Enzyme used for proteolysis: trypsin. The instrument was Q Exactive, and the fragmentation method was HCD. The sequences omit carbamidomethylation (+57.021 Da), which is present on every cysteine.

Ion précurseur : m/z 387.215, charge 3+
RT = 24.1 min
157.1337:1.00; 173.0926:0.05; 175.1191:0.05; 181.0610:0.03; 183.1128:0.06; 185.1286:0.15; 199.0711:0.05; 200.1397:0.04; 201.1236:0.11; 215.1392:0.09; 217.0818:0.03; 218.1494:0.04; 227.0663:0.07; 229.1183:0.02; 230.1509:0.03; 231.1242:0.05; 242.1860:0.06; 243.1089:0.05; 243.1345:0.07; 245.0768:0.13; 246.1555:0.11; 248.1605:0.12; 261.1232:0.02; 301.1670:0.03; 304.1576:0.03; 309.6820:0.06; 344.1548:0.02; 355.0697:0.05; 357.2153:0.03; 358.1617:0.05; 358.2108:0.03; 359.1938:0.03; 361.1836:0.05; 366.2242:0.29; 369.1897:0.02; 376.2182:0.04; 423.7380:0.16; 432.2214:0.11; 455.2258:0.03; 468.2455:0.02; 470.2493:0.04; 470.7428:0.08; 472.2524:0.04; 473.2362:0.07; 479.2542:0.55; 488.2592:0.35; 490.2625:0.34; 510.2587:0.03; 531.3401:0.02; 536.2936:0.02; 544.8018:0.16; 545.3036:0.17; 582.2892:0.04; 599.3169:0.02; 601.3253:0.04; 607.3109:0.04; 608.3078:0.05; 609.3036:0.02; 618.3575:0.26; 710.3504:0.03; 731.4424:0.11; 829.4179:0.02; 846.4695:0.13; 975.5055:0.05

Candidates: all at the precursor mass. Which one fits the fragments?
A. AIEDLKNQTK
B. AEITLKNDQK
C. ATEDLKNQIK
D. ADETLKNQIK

A = AIEDLKNQTK. A count of matched b and y ions gives 13 for A, 3 for B, 2 for C and 1 for D.

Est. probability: 99%
Peak identities:
y2: 248.1605
y3: 376.2182
y4: 490.2625
y5: 618.3575
y5 2+: 309.6820
y6: 731.4424
y6 2+: 366.2242
y7: 846.4695
y7 2+: 423.7380
y8: 975.5055
y8 2+: 488.2592
y9 2+: 544.8018
b2: 185.1286
y2-H2O: 230.1509
y3-H2O: 358.2108
y3-NH3: 359.1938
y4-H2O: 472.2524
y4-NH3: 473.2362
y5-NH3: 601.3253
y5-NH3 2+: 301.1670
y6-H2O 2+: 357.2153
y8-H2O 2+: 479.2542
y9-NH3 2+: 536.2936
a2: 157.1337
int. DL-CO: 201.1236
int. IE-CO: 215.1392
int. ED-CO: 217.0818
int. ED-H2O: 227.0663
int. DL: 229.1183
int. LK: 242.1860
int. NQ: 243.1089
int. IE: 243.1345
int. ED: 245.0768
int. NQT: 344.1548
int. IED: 358.1617
y9 2+ 13C: 545.3036